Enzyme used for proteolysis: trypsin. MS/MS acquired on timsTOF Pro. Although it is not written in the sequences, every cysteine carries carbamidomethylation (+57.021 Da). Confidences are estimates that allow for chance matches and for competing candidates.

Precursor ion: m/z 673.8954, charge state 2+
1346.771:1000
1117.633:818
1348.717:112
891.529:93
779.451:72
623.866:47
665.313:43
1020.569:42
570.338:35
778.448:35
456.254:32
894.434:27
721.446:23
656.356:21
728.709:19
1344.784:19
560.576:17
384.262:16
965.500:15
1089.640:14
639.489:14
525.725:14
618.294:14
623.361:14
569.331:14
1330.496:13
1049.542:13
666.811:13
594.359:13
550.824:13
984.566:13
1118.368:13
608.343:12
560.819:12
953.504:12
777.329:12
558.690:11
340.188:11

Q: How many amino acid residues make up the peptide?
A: The peptide has 13 residues.

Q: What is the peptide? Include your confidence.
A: {"TKPELGLYGVAAK": "near certain, 99%"}

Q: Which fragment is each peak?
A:
- y_6, 608.343
- y_8 +GL, 778.448
- y_9 +L, 891.529
- y_10 +E, 1020.569
- y_11 +P, 1117.633
- y_12 2+ +K, 623.361
- b_4, 456.254
- b_5 +L, 569.331
- precursor, 1346.771
- PEL internal, 340.188

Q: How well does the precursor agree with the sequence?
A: The calculated m/z equals 673.8876; accordingly, the error equals +11.6 ppm.

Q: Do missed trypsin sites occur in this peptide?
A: No.